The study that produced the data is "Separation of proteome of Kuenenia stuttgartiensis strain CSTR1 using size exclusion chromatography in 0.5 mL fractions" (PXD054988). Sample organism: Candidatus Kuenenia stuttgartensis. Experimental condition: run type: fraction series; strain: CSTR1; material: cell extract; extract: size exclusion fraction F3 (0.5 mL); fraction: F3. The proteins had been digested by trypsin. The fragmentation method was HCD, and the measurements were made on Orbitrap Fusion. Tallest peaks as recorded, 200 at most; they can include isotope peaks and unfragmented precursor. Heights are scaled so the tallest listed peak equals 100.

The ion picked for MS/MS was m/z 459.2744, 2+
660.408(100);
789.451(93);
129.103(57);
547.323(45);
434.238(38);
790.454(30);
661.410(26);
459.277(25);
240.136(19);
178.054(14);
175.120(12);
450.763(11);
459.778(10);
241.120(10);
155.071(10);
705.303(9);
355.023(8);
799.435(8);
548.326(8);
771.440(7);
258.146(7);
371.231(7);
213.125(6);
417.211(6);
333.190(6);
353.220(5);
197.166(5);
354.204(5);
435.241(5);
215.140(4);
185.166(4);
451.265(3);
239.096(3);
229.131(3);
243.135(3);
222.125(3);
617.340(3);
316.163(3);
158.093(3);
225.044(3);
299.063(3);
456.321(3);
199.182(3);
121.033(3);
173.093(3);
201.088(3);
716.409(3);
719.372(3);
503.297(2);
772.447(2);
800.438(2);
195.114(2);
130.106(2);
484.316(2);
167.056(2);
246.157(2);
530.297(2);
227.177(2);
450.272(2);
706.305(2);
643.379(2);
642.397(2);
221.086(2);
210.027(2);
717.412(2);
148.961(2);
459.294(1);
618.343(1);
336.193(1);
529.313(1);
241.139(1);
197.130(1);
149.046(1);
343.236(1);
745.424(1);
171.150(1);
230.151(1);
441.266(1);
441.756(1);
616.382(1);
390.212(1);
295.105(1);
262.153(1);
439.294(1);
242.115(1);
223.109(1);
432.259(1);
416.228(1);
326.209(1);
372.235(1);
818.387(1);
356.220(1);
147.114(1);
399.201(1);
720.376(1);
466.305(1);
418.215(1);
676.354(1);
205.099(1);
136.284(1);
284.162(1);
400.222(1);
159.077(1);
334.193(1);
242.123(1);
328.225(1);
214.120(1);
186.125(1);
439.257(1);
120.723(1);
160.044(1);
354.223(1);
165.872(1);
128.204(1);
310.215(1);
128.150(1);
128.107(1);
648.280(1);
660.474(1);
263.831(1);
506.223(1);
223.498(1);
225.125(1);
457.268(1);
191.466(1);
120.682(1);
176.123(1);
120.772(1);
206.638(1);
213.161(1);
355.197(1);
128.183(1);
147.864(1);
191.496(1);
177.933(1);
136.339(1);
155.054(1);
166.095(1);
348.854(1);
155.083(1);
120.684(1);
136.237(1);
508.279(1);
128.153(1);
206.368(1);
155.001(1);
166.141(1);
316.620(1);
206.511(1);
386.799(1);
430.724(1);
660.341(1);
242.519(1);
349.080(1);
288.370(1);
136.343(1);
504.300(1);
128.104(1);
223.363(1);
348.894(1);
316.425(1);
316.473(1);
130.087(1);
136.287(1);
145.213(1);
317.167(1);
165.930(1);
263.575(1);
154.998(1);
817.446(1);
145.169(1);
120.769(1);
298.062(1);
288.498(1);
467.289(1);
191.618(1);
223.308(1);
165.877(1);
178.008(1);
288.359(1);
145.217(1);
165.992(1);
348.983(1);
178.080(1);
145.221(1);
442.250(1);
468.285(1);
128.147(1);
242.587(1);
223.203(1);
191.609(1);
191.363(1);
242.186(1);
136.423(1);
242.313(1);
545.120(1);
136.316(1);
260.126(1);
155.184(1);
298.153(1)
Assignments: 158.093 [y1-NH3+], 159.077 [internal-SA], 175.120 [y1+], 176.123 [y1+ 13C], 197.130 [internal-IT-H2O], 199.182 [internal-LI-CO], 215.140 [internal-IT], 225.125 [internal-EL-H2O], 227.177 [internal-LI], 229.131 [y2-NH3+], 230.151 [a2+], 240.136 [b2-H2O+], 241.120 [b2-NH3+], 241.139 [b2-H2O+ 13C], 242.115 [internal-TSA-H2O], 242.123 [b2-NH3+ 13C], 243.135 [internal-EL], 246.157 [y2+], 258.146 [b2+], 260.126 [internal-TSA], 310.215 [internal-LIT-H2O], 316.163 [y3-NH3+], 328.225 [internal-LIT], 333.190 [y3+], 334.193 [y3+ 13C], 343.236 [a3+], 353.220 [b3-H2O+], 354.204 [b3-NH3+], 354.223 [b3-H2O+ 13C], 356.220 [internal-ELI], 371.231 [b3+], 372.235 [b3+ 13C], 416.228 [y4-H2O+], 417.211 [y4-NH3+], 418.215 [y4-NH3+ 13C], 434.238 [y4+], 435.241 [y4+ 13C], 450.272 [parent-H2O++], 450.763 [parent-NH3++], 451.265 [parent-NH3++ 13C], 456.321 [a4+], 457.268 [internal-ELIT], 459.277 [parent++], 459.778 [parent++ 13C], 466.305 [b4-H2O+], 467.289 [b4-NH3+], 484.316 [b4+], 529.313 [y5-H2O+], 530.297 [y5-NH3+], 547.323 [y5+], 548.326 [y5+ 13C], 642.397 [y6-H2O+], 643.379 [y6-NH3+], 660.408 [y6+], 661.410 [y6+ 13C], 771.440 [y7-H2O+], 772.447 [y7-H2O+ 13C], 789.451 [y7+], 790.454 [y7+ 13C]
What it could be: {"KELITSAR": "very high, 99%"}
Modifications: none | Chemical formula: C39H72N12O13 | Calculated monoisotopic mass: 916.5342 Da | Precursor error: +0.1 ppm | Matched intensity: 69% | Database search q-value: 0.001 | Neutral mass: 916.534 Da | Specificity: one end was not made by the enzyme | Order not shown by the fragments: none